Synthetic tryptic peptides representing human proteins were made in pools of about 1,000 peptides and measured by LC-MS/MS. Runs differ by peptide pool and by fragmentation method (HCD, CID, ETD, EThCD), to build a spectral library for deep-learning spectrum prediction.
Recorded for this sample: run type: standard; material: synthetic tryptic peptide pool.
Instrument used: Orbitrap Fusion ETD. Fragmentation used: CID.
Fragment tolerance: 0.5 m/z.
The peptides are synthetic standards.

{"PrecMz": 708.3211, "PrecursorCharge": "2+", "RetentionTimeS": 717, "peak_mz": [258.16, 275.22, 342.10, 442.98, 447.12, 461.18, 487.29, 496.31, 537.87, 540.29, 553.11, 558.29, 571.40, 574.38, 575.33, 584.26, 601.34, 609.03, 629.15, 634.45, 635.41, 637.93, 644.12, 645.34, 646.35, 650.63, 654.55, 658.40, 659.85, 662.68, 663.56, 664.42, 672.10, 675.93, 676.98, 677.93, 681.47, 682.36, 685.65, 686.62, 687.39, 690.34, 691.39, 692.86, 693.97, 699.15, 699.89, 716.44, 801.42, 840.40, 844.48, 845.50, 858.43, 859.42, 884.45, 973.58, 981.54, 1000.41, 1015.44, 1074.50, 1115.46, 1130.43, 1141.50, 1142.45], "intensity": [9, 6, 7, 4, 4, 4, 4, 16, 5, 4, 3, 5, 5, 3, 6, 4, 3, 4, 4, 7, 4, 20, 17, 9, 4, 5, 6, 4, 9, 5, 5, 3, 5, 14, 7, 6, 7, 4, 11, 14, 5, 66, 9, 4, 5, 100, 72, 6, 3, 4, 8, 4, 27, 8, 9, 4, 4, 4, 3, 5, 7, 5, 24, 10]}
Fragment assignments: y2 +QK (275.22), y4 +GD (447.12), y5 +K (575.33), y7 +PE (801.42), y8 +G (858.43), y9 +D (973.58), y10 +T (1074.50), y12^2 +AE (637.93), b3 +(+26.02)-DAE (342.10), b11 (1141.50), y2-NH3 (258.16), y8-H2O (840.40), b5-H2O (540.29), parent-H2O^2 (699.15), y8 M+1 (859.42), b11 M+1 (1142.45)
Match: (+26.02)-DAETDGPEKGDQK
Chance of being right: 85%
Competing matches: another sequence or form 15%
Modified residues: an acetaldehyde adduct on the N-terminus; Order taken from the database: A2-E3, P7-E8, G10-D11, Q12-K13